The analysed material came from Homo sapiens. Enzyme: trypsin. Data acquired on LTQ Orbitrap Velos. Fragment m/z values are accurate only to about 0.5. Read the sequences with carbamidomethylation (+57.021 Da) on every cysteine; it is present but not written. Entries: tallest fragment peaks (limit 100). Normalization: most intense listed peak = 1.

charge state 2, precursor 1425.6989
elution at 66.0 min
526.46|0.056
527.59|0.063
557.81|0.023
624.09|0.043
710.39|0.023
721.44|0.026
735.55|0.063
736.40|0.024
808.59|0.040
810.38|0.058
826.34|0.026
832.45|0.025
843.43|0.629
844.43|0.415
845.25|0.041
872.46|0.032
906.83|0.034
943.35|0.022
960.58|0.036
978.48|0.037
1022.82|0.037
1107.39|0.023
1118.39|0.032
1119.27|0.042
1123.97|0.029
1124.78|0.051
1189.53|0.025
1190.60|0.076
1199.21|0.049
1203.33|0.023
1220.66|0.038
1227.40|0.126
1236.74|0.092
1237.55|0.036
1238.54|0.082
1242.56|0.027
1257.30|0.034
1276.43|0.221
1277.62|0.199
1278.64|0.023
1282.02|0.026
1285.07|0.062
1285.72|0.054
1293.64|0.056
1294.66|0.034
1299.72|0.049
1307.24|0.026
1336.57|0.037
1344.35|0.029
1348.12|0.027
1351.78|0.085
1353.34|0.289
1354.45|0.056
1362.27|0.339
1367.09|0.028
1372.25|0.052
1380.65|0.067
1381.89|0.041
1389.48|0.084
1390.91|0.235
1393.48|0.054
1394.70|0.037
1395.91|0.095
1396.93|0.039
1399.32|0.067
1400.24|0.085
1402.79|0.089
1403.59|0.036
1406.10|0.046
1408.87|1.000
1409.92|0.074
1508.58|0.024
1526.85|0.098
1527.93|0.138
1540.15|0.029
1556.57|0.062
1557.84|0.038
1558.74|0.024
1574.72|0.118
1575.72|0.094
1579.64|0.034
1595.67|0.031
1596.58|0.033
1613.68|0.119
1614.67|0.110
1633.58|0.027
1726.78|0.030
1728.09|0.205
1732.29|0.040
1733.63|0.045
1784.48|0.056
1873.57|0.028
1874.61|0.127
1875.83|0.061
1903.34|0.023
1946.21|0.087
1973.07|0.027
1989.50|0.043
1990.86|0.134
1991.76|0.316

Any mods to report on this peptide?
No, none to report.

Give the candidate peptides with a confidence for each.
GAHNGQGLGNAFLSHISACDGIFHLTR 99%

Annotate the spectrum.
ion	m/z
y4	526.46
y7-NH3	826.34
y7	843.43
y7 M+1	844.43
b12-NH3	1107.39
y9	1118.39
y10	1189.53
b13-NH3	1220.66
y11	1276.43
y11 M+1	1277.62
y12	1389.48
y13	1526.85
b16-NH3	1557.84
b16-NH3 M+1	1558.74
b16	1574.72
b16 M+1	1575.72
y14-H2O	1595.67
y14	1613.68
y14 M+1	1614.67
y15	1726.78
b20-NH3	1990.86

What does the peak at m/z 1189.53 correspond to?
mz=1189.53; ion=y10; description=the last 10 residues (ACDGIFHLTR), charge 1+

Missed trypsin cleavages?
Missed sites: 0.